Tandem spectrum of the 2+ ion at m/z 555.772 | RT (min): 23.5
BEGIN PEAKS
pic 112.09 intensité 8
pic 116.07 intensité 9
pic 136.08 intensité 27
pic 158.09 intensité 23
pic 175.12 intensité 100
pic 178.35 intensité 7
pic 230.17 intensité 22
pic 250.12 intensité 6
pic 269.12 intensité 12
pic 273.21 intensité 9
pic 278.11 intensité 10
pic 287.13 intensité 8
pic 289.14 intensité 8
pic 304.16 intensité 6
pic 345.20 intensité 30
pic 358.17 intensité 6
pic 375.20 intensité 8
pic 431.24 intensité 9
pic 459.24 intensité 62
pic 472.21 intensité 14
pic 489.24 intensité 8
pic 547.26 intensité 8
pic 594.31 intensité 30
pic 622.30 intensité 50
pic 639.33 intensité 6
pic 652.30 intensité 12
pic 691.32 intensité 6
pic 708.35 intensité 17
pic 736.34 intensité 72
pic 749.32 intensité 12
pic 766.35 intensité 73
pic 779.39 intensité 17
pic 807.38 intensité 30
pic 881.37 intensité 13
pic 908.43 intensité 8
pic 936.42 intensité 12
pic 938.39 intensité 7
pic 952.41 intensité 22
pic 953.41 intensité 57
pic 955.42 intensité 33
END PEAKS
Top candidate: (tmt)-DNYNAER (secure)
Elemental formula: C43[13C]4H72N13[15N]O17
Calculated mass: 1109.5304 Da
Explained intensity: 78%
Bond coverage: 6 of 6
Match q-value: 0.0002
Protein: Rab-3A-interacting protein (RAB3IP, Q96QF0)
Taxon: Homo sapiens
Precursor neutral mass: 1109.529 Da
Peaks accounted for: {"y1": 175.12, "y2": 304.16, "y3": 375.20, "y4": 489.24, "y5": 652.30, "y6": 766.35, "b1": 345.20, "b2": 459.24, "b3": 622.30, "b4": 736.34, "b5": 807.38, "b6": 936.42, "y1-NH3": 158.09, "y2-NH3": 287.13, "y3-NH3": 358.17, "y4-NH3": 472.21, "y6-NH3": 749.32, "a2": 431.24, "a3": 594.31, "a4": 708.35, "a5": 779.39, "a6": 908.43, "precursor-NH3(2+)": 547.26, "internal NY-CO": 250.12, "internal NY": 278.11, "imm. R-NH3": 112.09, "imm. Y": 136.08, "intact tag": 230.17}

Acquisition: The study covers Homo sapiens and Mus musculus. Sample details: material: patient-derived xenograft tumor; clinical group: ER-positive breast cancer; fraction: 04. Peptides were produced with trypsin as the protease. Measured on LTQ Orbitrap (HCD).